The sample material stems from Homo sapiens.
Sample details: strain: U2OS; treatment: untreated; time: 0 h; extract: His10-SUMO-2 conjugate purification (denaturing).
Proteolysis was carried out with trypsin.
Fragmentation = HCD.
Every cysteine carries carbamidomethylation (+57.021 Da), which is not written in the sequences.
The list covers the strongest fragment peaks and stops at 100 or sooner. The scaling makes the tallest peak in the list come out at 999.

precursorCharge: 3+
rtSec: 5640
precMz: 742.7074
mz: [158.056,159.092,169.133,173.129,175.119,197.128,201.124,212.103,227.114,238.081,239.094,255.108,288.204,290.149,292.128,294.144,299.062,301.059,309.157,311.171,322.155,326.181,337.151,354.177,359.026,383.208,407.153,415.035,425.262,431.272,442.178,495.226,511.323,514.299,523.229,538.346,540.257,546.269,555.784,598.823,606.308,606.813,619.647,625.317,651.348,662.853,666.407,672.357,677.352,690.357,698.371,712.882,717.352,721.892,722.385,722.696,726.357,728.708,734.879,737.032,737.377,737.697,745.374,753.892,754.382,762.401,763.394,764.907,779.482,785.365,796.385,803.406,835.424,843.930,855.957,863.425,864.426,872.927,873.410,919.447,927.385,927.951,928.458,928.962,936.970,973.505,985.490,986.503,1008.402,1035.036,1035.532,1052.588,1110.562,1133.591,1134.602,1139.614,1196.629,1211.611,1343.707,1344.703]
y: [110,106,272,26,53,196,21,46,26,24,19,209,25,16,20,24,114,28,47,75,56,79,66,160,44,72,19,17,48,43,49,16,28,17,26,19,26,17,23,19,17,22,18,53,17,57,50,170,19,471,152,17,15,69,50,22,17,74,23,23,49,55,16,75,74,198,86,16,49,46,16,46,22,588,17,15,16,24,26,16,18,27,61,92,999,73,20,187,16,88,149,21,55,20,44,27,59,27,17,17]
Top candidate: [+43.0058]-NPVWYQALTHGLNEEQRK
Estimated probability: 99%
Other candidates: none in contention
Modifications: carbamylation on the N-terminus
Explained intensity: 68%
Bond coverage: 12 of 17
Protein match: Importin-7 (IPO7, O95373)
Residues: 973-990
Species: Homo sapiens
Precursor neutral mass: 2225.100 Da
Residues whose order the peaks leave open: G11-L12, N13-E15, Q16-K18
Peak annotations: 431.27 is y3, 803.41 is y6, 973.51 is y8, 1110.56 is y9, 555.78 is y9(2+), 1211.61 is y10, 606.31 is y10(2+), 662.85 is y11(2+), 698.37 is y12(2+), 762.40 is y13(2+), 843.93 is y14(2+), 936.97 is y15(2+), 986.50 is y16(2+), 1035.04 is y17(2+), 690.36 is y17(3+), 158.06 is b1, 255.11 is b2, 354.18 is b3, 540.26 is b4, 753.89 is y13-17(2+), 835.42 is y14-17(2+), 928.46 is y15-17(2+), 238.08 is b2-17, 337.15 is b3-17, 523.23 is b4-17, 227.11 is a2, 326.18 is a3, 737.03 is parent-17(3+), 169.13 is internal PV-28, 197.13 is internal PV, 292.13 is internal YQ, 383.21 is internal PVW, 546.27 is internal PVWY, 159.09 is immonium W, 606.81 is y10(2+) M+1, 928.96 is y15-17(2+) M+1, 1035.53 is y17(2+) M+1